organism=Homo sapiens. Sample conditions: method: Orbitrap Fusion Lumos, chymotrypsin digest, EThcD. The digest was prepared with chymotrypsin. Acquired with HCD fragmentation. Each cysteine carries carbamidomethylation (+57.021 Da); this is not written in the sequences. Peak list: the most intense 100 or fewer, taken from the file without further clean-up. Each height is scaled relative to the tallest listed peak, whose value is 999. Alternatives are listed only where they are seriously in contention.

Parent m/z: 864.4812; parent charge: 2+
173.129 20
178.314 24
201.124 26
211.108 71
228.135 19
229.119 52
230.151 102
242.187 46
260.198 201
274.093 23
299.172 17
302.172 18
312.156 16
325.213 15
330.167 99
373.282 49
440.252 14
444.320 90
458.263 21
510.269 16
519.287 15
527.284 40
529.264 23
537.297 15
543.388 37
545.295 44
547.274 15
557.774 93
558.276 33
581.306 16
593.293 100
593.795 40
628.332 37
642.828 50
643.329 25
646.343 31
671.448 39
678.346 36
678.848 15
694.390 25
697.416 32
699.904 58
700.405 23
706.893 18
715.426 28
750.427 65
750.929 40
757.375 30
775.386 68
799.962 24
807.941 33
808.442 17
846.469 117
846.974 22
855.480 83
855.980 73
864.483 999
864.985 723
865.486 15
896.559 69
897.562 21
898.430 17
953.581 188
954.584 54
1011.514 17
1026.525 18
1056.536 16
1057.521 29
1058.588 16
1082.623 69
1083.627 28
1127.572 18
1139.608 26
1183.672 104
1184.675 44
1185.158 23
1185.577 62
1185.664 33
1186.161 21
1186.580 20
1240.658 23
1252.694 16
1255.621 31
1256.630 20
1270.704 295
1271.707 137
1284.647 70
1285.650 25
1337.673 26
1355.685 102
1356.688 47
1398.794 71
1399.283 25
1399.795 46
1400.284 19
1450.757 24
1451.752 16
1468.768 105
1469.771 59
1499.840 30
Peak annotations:
y2 +KL	260.198
y3 +I	373.282
y4 +A	444.320
y5 +V	543.388
y7 +GA	671.448
y9 +PQ	896.559
y10 +G	953.581
y11 +E	1082.623
y12 +T	1183.672
y13 +S	1270.704
y14 +K	1398.794
y14++	699.904
y15 +T	1499.840
y15++	750.427
y16++ +V	799.962
b2 +(ac)-SV	229.119
b3 +T	330.167
b4 +K	458.263
b5 +S	545.295
b6 +T	646.343
b7 +E	775.386
b10 +GPQ	1057.521
b10++	529.264
b11++ +G	557.774
b12 +A	1185.577
b12++	593.293
b13 +V	1284.647
b13++	642.828
b14 +A	1355.685
b14++	678.346
b15 +I	1468.768
y2-H2O	242.187
y13-H2O	1252.694
b2-H2O	211.108
b3-H2O	312.156
b4-H2O	440.252
b5-H2O	527.284
b6-H2O	628.332
b7-H2O	757.375
b14-H2O	1337.673
b15-H2O	1450.757
a2	201.124
a3	302.172
parent-H2O++	855.480
parent++	864.483
int(GAV)	228.135
int(TK)	230.151
int(GAVA)	299.172
b11++ M+1	558.276
b12++ M+1	593.795
b13++ M+1	643.329
b14++ M+1	678.848
y14++ M+1	700.405
y15++ M+1	750.929
parent-H2O++ M+1	855.980
parent++ M+1	864.985
parent++ M+2	865.486
y9 M+1	897.562
y10 M+1	954.584
y11 M+1	1083.627
y12 M+1	1184.675
b12 M+1	1186.580
y13 M+1	1271.707
b13 M+1	1285.650
b14 M+1	1356.688
y14 M+1	1399.795
b15-H2O M+1	1451.752
b15 M+1	1469.771
Match: (ac)-SVTKSTEGPQGAVAIKL - near certain, 99%
Mods: acetylation on the N-terminus
Formula: C75H130N20O26
Precursor mass error: +0.8 ppm
Intensity explained: 88%
Backbone bonds with an ion: 14 of 16
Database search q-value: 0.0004
Protein: Proton-coupled amino acid transporter 2 (SLC36A2, Q495M3)
Protein positions: 2-18
Precursor neutral mass: 1726.948 Da
Stretches of unproven order: P9-Q10, K16-L17